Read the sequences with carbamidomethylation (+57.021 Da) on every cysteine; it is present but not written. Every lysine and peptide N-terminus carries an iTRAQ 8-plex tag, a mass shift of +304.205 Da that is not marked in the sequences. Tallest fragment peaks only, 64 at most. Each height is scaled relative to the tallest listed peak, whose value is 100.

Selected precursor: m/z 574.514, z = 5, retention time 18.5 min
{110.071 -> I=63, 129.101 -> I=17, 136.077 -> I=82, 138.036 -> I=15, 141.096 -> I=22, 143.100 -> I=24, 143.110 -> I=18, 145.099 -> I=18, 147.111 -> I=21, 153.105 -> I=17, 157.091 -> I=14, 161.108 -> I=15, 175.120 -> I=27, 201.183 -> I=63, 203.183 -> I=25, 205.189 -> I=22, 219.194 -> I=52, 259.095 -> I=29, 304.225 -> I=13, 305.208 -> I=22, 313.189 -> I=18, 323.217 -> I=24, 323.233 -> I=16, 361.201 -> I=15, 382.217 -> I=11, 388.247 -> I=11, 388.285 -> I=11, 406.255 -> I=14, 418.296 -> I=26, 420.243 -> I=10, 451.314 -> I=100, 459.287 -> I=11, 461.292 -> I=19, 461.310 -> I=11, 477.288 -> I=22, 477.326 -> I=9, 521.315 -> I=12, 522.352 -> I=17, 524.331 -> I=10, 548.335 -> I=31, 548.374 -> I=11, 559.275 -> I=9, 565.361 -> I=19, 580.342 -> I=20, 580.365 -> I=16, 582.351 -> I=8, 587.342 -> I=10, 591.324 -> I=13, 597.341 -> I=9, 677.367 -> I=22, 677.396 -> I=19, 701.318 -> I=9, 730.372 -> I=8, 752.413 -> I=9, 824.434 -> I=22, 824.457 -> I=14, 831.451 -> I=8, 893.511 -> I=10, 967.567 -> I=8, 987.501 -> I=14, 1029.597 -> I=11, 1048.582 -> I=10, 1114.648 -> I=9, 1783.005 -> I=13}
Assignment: TAAEFYVPDPKPEHINK (0.99)
Molecular formula: C111[13C]21H206N31[15N]3O36 | Share of listed intensity explained: 36% | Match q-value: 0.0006 | Observed mass: 2867.534 Da
Fragment annotation:
y1: 451.31
imm. Y: 136.08
imm. H: 110.07
b3: 548.34
b5: 824.43
b2: 477.29
intact tag: 305.21
b4: 677.37
y2: 565.36
b6: 987.50
b1: 406.26
y10: 1783.01
b2-H2O: 459.29
y8^3: 524.33
int(PKPEH): 893.51

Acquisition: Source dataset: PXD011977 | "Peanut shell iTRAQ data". Organism of origin: Arachis hypogaea. Sample conditions: run type: fraction series; material: shell; extract: high-pH reversed-phase peptide fraction; itraq channels: mixed treatment conditions. The proteins underwent trypsin digestion. The instrument used was TripleTOF 5600.